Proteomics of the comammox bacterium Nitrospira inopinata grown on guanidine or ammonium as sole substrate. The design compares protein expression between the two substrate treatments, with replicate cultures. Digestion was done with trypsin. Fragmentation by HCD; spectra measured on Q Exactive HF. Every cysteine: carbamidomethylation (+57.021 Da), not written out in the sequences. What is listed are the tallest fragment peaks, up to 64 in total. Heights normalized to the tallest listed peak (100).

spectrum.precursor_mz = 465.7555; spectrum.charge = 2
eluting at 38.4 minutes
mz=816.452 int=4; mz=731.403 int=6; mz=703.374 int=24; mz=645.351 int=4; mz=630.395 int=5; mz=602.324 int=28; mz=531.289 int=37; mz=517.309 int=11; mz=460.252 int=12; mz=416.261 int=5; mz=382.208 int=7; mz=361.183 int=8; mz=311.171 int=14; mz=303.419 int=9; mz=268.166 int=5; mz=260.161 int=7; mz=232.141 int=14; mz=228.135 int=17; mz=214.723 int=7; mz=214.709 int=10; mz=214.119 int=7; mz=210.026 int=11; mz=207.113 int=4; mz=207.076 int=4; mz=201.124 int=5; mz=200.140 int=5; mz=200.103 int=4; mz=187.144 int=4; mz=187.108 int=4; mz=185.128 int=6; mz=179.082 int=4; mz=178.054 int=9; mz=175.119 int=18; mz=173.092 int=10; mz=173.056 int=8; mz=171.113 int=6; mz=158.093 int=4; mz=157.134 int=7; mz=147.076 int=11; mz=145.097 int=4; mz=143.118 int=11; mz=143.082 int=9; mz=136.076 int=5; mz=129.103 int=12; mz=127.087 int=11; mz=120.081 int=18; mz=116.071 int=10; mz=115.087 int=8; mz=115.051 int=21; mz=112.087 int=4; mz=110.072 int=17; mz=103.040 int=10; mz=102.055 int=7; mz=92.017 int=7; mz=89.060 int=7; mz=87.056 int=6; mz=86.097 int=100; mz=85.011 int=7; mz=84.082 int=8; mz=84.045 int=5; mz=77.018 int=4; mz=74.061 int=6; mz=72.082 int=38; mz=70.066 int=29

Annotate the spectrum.
72.082 (immonium V); 74.061 (immonium T); 84.045 (immonium E-H2O); 86.097 (immonium L/I); 87.056 (a_1); 102.055 (immonium E); 112.087 (immonium R-NH3); 115.051 (b_1); 115.087 (internal-AA-CO); 143.082 (internal-AA); 143.118 (internal-AV-CO); 145.097 (internal-TA-CO); 158.093 (y_1-NH3); 171.113 (internal-AV); 173.092 (internal-TA); 175.119 (y_1); 200.140 (a_2); 228.135 (b_2); 232.141 (y_2); 311.171 (b_3-H2O); 361.183 (y_3); 382.208 (b_4-H2O); 460.252 (y_4); 531.289 (y_5); 602.324 (y_6); 703.374 (y_7); 816.452 (y_8)

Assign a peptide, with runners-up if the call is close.
(+43.01)-ALTAAVEGR (0.90)

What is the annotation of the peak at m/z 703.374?
Assignment for m/z 703.374: y_7, i.e. the last 7 residues (TAAVEGR), charge 1+.